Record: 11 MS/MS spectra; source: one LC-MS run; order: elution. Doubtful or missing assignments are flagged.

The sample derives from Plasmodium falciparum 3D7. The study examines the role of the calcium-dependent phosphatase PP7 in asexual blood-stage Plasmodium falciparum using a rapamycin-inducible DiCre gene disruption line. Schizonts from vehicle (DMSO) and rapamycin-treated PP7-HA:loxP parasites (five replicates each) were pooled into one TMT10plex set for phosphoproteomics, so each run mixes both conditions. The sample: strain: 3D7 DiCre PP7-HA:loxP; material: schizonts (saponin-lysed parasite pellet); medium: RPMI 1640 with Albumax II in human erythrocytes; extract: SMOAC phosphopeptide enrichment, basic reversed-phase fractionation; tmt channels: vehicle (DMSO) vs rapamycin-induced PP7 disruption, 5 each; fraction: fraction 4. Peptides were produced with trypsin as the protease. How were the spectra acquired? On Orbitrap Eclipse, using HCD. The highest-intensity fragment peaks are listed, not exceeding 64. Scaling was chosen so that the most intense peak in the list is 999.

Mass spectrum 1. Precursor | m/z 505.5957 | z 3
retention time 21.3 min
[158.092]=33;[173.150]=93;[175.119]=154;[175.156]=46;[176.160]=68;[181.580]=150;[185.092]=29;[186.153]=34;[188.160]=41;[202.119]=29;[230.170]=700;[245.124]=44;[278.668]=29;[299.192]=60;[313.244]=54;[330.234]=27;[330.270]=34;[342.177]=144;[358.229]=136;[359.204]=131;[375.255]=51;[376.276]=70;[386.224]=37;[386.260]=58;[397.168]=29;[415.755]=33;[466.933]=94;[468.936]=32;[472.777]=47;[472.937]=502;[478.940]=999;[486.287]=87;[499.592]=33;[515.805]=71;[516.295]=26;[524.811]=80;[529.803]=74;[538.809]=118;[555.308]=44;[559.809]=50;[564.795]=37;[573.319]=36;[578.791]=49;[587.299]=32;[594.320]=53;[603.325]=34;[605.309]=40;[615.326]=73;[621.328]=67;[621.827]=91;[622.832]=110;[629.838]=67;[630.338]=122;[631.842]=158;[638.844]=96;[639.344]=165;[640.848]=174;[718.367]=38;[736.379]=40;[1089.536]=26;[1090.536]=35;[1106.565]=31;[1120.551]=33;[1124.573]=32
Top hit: [TMT6plex]-S[Phospho]SSNNK[TMT6plex]PSR [very high]
Ions assigned:
y1-NH3: 158.092
y1: 175.119
cleaved tag: 230.170
y2-NH3: 245.124
y3-NH3: 342.177
y3: 359.204
b2-H3PO4: 386.224
b1: 397.168
y5++: 415.755
y6++: 472.777
p-H3PO4+++: 472.937
p-H2O+++: 499.592
y7++: 516.295
b6-H3PO4++: 529.803
y8++: 559.809
b6++: 578.791
b4-H3PO4: 587.299

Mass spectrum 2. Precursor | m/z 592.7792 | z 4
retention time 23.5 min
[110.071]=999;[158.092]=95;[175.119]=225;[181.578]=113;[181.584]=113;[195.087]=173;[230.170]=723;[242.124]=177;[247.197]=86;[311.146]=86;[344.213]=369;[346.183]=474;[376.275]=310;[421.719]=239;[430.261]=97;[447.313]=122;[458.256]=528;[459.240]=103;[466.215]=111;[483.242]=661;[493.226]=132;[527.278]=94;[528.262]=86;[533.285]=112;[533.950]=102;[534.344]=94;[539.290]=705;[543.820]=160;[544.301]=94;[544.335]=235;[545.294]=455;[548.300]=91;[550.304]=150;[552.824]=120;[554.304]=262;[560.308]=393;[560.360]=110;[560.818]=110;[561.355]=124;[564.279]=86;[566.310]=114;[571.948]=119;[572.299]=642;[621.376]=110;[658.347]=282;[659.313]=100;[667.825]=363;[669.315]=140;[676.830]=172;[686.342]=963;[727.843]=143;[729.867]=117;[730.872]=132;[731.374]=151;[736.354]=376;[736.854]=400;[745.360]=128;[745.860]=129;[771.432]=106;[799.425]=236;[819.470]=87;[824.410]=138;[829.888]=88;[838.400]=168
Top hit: [TMT6plex]-NNNNIHGNRNS[Phospho]NNIHGNR [very high]
Ions assigned:
immonium H: 110.071
y1-NH3: 158.092
y1: 175.119
internal HG: 195.087
cleaved tag: 230.170
y4++: 242.124
b1: 344.213
y3: 346.183
a2: 430.261
b2: 458.256
y4-NH3: 466.215
y4: 483.242
a3: 544.301
b3: 572.299
a4: 658.347
y12-H3PO4++: 667.825
b4-NH3: 669.315
b4: 686.342
y13-H3PO4++: 736.354
y13-H3PO4++ 13C: 736.854
a5: 771.432
b5: 799.425
y7: 824.410

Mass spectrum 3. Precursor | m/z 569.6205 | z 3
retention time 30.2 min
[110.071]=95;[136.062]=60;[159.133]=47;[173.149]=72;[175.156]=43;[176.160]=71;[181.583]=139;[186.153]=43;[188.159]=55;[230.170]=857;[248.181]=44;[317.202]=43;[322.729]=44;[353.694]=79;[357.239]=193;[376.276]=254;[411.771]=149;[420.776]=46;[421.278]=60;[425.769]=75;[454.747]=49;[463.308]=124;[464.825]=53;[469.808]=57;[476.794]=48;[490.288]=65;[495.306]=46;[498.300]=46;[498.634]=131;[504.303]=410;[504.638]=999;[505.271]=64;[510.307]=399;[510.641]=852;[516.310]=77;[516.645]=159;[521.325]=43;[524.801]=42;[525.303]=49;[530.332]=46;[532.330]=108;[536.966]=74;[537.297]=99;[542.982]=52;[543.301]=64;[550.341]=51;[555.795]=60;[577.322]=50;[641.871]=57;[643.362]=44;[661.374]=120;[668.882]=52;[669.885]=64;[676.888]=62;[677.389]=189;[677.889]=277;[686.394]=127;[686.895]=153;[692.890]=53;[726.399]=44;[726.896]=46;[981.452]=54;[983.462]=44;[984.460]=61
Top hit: [TMT6plex]-K[TMT6plex]GS[Phospho]HES[Phospho]SK[TMT6plex] [high]
Ions assigned:
immonium H: 110.071
cleaved tag: 230.170
b2++: 322.729
b3-H3PO4++: 357.239
y1: 376.276
b4-H3PO4++: 425.769
y2: 463.308
b5-H3PO4++: 490.288
y3-H3PO4: 532.330
p-H3PO4+++: 536.966
p-H3PO4+++ 13C: 537.297
y4-H3PO4: 661.374

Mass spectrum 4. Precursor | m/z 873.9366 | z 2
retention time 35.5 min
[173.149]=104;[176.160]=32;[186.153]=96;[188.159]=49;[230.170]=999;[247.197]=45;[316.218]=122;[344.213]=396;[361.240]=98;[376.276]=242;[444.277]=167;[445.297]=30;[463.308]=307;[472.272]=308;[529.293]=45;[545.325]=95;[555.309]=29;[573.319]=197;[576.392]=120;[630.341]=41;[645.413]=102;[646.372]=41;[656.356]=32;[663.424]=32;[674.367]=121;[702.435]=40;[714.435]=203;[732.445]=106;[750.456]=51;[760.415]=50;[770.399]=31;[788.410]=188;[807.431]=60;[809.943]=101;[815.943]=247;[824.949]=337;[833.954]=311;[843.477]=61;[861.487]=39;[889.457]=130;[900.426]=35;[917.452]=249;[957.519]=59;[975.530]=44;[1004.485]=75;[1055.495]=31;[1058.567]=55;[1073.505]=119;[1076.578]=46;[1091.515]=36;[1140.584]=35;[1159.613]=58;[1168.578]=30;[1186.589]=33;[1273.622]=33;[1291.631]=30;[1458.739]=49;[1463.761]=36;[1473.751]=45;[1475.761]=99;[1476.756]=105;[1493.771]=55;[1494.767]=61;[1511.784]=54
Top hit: [TMT6plex]-NQTTNESS[Phospho]ISK[TMT6plex] [high] / [TMT6plex]-NQTTNES[Phospho]SISK[TMT6plex] [very low]
Ions assigned (best match):
cleaved tag: 230.170
a1: 316.218
b1: 344.213
y1: 376.276
a2: 444.277
y2-H2O: 445.297
y2: 463.308
b2: 472.272
a3: 545.325
b3-H2O: 555.309
b3: 573.319
y3: 576.392
y4-H3PO4: 645.413
a4: 646.372
b4-H2O: 656.356
b4: 674.367
y5-H3PO4: 732.445
a5: 760.415
b5-H2O: 770.399
b5: 788.410
p-H3PO4++: 824.949
y6-H3PO4: 861.487
a6: 889.457
b6-NH3: 900.426
b6: 917.452
y7-H3PO4: 975.530
b7: 1004.485
y7-H2O: 1055.495
y7: 1073.505
y8-H3PO4: 1076.578
b9-H3PO4: 1186.589
b10-H3PO4: 1273.622

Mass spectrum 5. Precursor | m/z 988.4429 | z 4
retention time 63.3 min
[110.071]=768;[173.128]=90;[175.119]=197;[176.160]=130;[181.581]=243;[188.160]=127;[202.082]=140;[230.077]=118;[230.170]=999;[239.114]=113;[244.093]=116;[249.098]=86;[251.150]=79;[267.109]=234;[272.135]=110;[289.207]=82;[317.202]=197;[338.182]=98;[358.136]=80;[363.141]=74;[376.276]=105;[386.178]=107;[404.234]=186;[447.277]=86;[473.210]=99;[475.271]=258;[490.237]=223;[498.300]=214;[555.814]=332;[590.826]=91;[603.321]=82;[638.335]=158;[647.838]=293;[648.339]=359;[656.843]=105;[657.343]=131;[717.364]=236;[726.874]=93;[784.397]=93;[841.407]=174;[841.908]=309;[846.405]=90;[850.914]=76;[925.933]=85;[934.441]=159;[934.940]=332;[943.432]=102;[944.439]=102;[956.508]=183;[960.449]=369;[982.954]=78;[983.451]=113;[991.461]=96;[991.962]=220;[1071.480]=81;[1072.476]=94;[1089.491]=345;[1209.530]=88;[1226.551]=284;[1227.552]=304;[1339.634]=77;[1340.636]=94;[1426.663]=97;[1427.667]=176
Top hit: [TMT6plex]-SSAYK[TMT6plex]DS[Phospho]DTGNDADNMNSLSIHENENISNNR [moderate] / [TMT6plex]-SSAYK[TMT6plex]DSDT[Phospho]GNDADNMNSLSIHENENISNNR [very low]
Ions assigned (best match):
immonium H: 110.071
y1: 175.119
internal NS: 202.082
internal ND: 230.077
cleaved tag: 230.170
internal HE-CO: 239.114
internal EN: 244.093
internal HE-H2O: 249.098
internal IH: 251.150
internal HE: 267.109
y2-NH3: 272.135
a1: 289.207
b1: 317.202
internal SIH: 338.182
internal NEN: 358.136
y3-NH3: 386.178
b2: 404.234
a3: 447.277
y4-NH3: 473.210
b3: 475.271
y4: 490.237
b5++: 498.300
b6++: 555.814
y5: 603.321
b4: 638.335
b8-H3PO4++: 647.838
b8-H3PO4++ 13C: 648.339
y6: 717.364
b10-H3PO4++: 726.874
b12-H3PO4++: 841.407
b12-H3PO4++ 13C: 841.908
y7: 846.405
b14-H3PO4++: 934.441
b14-H3PO4++ 13C: 934.940
y8: 960.449
b15-H3PO4++: 991.461
b15-H3PO4++ 13C: 991.962
y9-H2O: 1071.480
y9-H2O 13C: 1072.476
y9: 1089.491
y10-NH3: 1209.530
y10: 1226.551
y10 13C: 1227.552
y11: 1339.634
y11 13C: 1340.636
y12: 1426.663

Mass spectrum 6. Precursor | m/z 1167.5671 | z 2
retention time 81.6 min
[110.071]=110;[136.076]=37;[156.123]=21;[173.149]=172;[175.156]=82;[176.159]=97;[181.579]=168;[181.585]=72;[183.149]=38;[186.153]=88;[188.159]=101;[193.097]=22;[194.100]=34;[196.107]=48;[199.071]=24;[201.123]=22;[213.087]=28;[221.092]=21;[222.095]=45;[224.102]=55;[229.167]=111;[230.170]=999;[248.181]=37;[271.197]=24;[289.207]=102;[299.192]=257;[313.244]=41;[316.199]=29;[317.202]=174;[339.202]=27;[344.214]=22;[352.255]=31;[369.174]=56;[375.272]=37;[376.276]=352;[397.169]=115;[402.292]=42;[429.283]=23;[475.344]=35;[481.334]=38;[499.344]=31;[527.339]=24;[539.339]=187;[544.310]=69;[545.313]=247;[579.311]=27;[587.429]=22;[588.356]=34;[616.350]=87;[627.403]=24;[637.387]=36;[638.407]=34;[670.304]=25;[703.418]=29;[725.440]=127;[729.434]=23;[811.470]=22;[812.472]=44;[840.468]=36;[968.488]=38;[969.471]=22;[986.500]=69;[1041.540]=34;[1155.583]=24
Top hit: [TMT6plex]-S[Phospho]PLQSEDINSNDSVYK[TMT6plex] [low] / [TMT6plex]-SPLQS[Phospho]EDINSNDSVYK[TMT6plex] [low]
Ions assigned (best match):
immonium Y: 136.076
cleaved tag: 230.170
internal PLQ: 339.202
a1: 369.174
y1: 376.276
b1: 397.169
y2: 539.339
a3: 579.311
b4-H3PO4: 637.387
y3: 638.407
internal PLQSED: 670.304
y4: 725.440
y5: 840.468
b7-H3PO4: 968.488
y7: 1041.540
y8: 1155.583

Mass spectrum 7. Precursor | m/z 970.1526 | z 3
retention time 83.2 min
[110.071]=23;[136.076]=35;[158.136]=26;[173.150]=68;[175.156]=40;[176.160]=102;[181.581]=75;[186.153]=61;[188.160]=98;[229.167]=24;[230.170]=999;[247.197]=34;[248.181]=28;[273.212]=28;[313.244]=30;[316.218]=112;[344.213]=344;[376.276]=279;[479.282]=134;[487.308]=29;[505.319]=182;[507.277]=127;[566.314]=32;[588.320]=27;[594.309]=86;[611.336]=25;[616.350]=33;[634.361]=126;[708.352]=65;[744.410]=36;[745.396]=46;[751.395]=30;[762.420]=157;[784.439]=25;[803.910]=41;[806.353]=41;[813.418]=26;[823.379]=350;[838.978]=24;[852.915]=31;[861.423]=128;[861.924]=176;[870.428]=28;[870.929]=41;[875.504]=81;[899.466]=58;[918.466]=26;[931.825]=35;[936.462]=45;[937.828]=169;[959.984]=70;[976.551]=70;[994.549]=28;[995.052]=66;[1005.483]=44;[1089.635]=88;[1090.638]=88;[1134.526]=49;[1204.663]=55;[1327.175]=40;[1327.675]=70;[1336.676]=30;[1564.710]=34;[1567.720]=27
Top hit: [TMT6plex]-NYSNDIS[Phospho]EK[TMT6plex]DDLTIQEEK[TMT6plex] [very high]
Ions assigned:
immonium Y: 136.076
cleaved tag: 230.170
a1: 316.218
b1: 344.213
y1: 376.276
a2: 479.282
y2-H2O: 487.308
y2: 505.319
b2: 507.277
a3: 566.314
internal K[TMT6plex]DD: 588.320
b3: 594.309
y3-H2O: 616.350
y3: 634.361
b4: 708.352
y4-H2O: 744.410
y4-NH3: 745.396
y4: 762.420
b10-H3PO4++: 803.910
b5-NH3: 806.353
b5: 823.379
y10++: 838.978
b11-H3PO4++: 861.423
b11-H3PO4++ 13C: 861.924
y5: 875.504
b6: 936.462
y6: 976.551
y13-H3PO4++: 994.549
b7-H3PO4: 1005.483
y7: 1089.635
y7 13C: 1090.638
b8-H3PO4: 1134.526
y8: 1204.663

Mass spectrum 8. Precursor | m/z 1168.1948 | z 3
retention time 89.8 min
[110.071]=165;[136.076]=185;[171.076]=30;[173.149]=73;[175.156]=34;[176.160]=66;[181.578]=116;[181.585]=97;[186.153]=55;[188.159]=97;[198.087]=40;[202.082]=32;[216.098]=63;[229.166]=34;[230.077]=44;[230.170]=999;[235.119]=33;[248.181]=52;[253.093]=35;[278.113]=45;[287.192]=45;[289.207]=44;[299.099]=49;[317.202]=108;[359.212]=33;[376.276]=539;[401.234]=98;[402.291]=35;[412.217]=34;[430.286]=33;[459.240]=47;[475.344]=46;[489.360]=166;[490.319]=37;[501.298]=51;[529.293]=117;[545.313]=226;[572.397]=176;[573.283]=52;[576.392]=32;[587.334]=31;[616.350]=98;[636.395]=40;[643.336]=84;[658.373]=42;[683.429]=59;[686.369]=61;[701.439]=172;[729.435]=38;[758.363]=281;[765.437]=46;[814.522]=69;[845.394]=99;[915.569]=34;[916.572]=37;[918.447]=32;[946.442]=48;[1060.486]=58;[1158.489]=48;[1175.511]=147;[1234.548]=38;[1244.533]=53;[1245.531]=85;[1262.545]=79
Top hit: [TMT6plex]-GNQNDSTNDSIYNTSSNNSS[Phospho]NTLEM[Oxidation]LK[TMT6plex] [very low] / [TMT6plex]-GNQNDSTNDSIYNTSSNNSSNT[Phospho]LEM[Oxidation]LK[TMT6plex] [very low] / [TMT6plex]-GNQNDSTNDSIYNTSSNNS[Phospho]SNTLEM[Oxidation]LK[TMT6plex] [very low] / [TMT6plex]-GNQNDSTNDSIYNTS[Phospho]SNNSSNTLEM[Oxidation]LK[TMT6plex] [very low]
Ions assigned (best match):
immonium Y: 136.076
cleaved tag: 230.170
b1: 287.192
y1: 376.276
b2: 401.234
y2: 489.360
a3: 501.298
b3: 529.293
y3-CH4SO: 572.397
y3: 636.395
b4: 643.336
y4-CH4SO: 701.439
b5: 758.363
y4: 765.437
y5-CH4SO: 814.522
b6: 845.394
y6-CH4SO: 915.569
y6-CH4SO 13C: 916.572
a7: 918.447
b7: 946.442
b8: 1060.486
b9-NH3: 1158.489
b9: 1175.511
a10: 1234.548
b10-H2O: 1244.533
b10: 1262.545

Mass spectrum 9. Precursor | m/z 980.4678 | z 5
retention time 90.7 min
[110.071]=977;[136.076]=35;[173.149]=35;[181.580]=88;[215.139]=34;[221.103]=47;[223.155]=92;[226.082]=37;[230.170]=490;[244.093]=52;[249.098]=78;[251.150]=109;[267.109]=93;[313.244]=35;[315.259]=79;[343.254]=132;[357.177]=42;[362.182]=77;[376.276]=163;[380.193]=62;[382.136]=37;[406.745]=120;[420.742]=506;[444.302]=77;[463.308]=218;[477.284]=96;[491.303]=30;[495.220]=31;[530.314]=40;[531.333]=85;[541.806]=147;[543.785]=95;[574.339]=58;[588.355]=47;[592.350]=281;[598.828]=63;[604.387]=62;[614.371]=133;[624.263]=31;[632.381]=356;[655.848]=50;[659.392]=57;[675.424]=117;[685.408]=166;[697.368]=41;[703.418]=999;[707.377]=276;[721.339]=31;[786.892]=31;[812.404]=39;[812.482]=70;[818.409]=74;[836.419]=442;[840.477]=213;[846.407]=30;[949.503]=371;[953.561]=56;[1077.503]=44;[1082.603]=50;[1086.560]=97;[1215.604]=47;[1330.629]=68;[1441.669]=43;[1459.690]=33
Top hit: [TMT6plex]-ITSTAHLENNT[Phospho]NNQGNGK[TMT6plex]DEYASDTLLQDEHLEDESK[TMT6plex] [moderate] / [TMT6plex]-ITSTAHLENNTNNQGNGK[TMT6plex]DEYAS[Phospho]DTLLQDEHLEDESK[TMT6plex] [very low] / [TMT6plex]-ITSTAHLENNTNNQGNGK[TMT6plex]DEYASDT[Phospho]LLQDEHLEDESK[TMT6plex] [very low] / [TMT6plex]-ITSTAHLENNTNNQGNGK[TMT6plex]DEY[Phospho]ASDTLLQDEHLEDESK[TMT6plex] [very low]
Ions assigned (best match):
immonium H: 110.071
immonium Y: 136.076
internal TL: 215.139
y2-H2O++: 223.155
internal EN-H2O: 226.082
cleaved tag: 230.170
internal EN: 244.093
internal EH-H2O: 249.098
internal HL: 251.150
internal EH: 267.109
a1: 315.259
b1: 343.254
internal LEN: 357.177
internal HLE-H2O: 362.182
y1: 376.276
internal HLE: 380.193
internal DEH: 382.136
b6++: 420.742
b2: 444.302
y2: 463.308
b7++: 477.284
internal DEHL: 495.220
internal GK[TMT6plex]D: 530.314
b3: 531.333
b8++: 541.806
y7++: 543.785
y3-H2O: 574.339
y3: 592.350
b9++: 598.828
a4: 604.387
b4-H2O: 614.371
b4: 632.381
b10++: 655.848
a5: 675.424
b5-H2O: 685.408
b11-H3PO4++: 697.368
b5: 703.418
y4: 707.377
y10-NH3++: 721.339
a6: 812.482
y5-H2O: 818.409
y5: 836.419
b6: 840.477
y6: 949.503
b7: 953.561
b8: 1082.603
y7: 1086.560
y8: 1215.604
y9: 1330.629
y10-NH3: 1441.669

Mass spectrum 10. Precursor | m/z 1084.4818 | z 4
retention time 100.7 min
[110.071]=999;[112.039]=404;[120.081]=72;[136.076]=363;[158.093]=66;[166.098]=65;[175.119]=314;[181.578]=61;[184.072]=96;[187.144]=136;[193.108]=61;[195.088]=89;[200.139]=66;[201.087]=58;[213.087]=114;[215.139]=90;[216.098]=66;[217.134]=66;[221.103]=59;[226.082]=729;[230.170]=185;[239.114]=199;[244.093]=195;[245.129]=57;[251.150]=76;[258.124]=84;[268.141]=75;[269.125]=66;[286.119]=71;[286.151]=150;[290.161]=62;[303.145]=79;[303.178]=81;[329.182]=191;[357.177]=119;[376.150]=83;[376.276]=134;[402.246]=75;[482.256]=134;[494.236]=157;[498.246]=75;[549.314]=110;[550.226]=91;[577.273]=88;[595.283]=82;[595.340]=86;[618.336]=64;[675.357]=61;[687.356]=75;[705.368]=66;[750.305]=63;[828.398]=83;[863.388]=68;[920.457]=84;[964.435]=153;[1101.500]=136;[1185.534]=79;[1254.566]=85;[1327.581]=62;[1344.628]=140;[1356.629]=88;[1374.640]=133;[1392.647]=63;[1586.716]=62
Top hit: [Acetyl]-SNIHTLAEYRDDYAENTPFNRTPDYYQSQSS[Phospho]FVQR [moderate] / [Acetyl]-SNIHTLAEYRDDYAENTPFNRTPDYYQSQS[Phospho]SFVQR [very low]
Ions assigned (best match):
immonium H: 110.071
immonium F: 120.081
immonium Y: 136.076
y1-NH3: 158.093
y1: 175.119
internal TL-CO: 187.144
internal AE: 201.087
internal PD: 213.087
internal TL: 215.139
a2: 216.098
internal PF-CO: 217.134
internal HT-H2O: 221.103
b2-H2O: 226.082
internal HT: 239.114
b2: 244.093
internal PF: 245.129
internal IH: 251.150
y2-NH3: 286.151
y2: 303.178
a3: 329.182
b3: 357.177
internal PDY: 376.150
y3: 402.246
b4: 494.236
y4: 549.314
internal YRDD: 550.226
b5-H2O: 577.273
b5: 595.283
y5-H3PO4: 618.336
y6-H3PO4: 705.368
y8-H3PO4: 920.457
b23++: 1374.640
y13-H3PO4: 1586.716

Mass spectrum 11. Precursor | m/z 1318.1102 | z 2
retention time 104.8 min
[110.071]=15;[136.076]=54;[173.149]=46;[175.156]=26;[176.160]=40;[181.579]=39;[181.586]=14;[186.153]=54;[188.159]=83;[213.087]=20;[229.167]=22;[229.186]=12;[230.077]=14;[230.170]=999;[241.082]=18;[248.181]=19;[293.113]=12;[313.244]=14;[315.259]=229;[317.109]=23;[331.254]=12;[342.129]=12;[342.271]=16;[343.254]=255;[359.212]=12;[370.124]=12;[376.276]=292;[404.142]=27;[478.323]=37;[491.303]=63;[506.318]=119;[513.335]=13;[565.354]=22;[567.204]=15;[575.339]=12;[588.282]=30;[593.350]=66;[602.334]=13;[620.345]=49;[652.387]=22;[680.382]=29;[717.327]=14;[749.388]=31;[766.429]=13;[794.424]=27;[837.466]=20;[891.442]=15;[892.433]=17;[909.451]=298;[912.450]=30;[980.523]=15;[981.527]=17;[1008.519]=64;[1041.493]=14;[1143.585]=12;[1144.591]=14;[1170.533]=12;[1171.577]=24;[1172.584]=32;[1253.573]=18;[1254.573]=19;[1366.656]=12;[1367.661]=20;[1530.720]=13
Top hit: [TMT6plex]-IYSSNDVYLT[Phospho]EEYEEDK[TMT6plex] [very high]
Ions assigned:
immonium Y: 136.076
internal ND: 230.077
cleaved tag: 230.170
internal EY: 293.113
a1: 315.259
internal SND: 317.109
b1: 343.254
y1: 376.276
internal SSND: 404.142
a2: 478.323
y2: 491.303
b2: 506.318
a3: 565.354
b3-H2O: 575.339
b3: 593.350
y3-H2O: 602.334
y3: 620.345
a4: 652.387
b4: 680.382
y4: 749.388
a5: 766.429
b5: 794.424
b6-H2O: 891.442
b6-NH3: 892.433
b6: 909.451
y5: 912.450
a7: 980.523
a7 13C: 981.527
b7: 1008.519
y6: 1041.493
a8: 1143.585
a8 13C: 1144.591
y7: 1170.533
b8: 1171.577
b8 13C: 1172.584
y8-H3PO4: 1253.573
y8-H3PO4 13C: 1254.573
y9-H3PO4: 1366.656
y9-H3PO4 13C: 1367.661